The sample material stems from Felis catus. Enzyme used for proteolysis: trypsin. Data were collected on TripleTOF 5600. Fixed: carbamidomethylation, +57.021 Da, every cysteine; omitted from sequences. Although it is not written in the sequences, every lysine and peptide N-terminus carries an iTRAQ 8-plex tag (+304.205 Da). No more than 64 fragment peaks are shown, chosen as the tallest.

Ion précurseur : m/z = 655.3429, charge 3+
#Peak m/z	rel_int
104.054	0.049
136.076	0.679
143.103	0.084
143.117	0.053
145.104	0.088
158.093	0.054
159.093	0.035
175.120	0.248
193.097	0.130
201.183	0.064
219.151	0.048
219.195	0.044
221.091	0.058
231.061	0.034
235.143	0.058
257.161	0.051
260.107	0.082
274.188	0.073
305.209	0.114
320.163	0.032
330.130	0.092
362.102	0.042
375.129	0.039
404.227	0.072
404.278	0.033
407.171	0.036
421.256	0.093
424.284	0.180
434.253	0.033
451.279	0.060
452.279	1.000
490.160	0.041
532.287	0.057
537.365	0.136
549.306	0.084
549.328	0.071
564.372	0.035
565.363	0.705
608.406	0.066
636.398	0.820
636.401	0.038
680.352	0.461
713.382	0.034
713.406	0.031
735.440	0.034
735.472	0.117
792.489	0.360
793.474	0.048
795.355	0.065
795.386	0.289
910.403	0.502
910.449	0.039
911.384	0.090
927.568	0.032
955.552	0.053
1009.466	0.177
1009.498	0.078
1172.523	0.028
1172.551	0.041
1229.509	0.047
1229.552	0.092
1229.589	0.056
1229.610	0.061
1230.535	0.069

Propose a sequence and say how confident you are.
FIAVGYVDDMQFVR (0.99)

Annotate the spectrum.
* 104.054 = imm(M)
* 136.076 = imm(Y)
* 158.093 = y1-17
* 175.120 = y1
* 193.097 = GY-28 internal
* 221.091 = GY internal
* 231.061 = DD internal
* 257.161 = y2-17
* 260.107 = MQ internal
* 274.188 = y2
* 305.209 = whole tag
* 330.130 = VDD internal
* 362.102 = DDM internal
* 375.129 = DMQ internal
* 404.227 = y3-17
* 407.171 = MQF internal
* 421.256 = y3
* 424.284 = a1
* 452.279 = b1
* 490.160 = DDMQ internal
* 532.287 = y4-17
* 537.365 = a2
* 549.306 = y4
* 565.363 = b2
* 608.406 = a3
* 636.401 = b3
* 680.352 = y5
* 735.472 = b4
* 792.489 = b5
* 795.386 = y6
* 910.403 = y7
* 955.552 = b6
* 1009.466 = y8
* 1172.551 = y9
* 1229.552 = y10

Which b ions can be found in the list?
b1, b2, b3, b4, b5 and b6.

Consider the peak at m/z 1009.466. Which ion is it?
m/z 1009.466, ion y8, the last 8 residues (VDDMQFVR), charge 1+.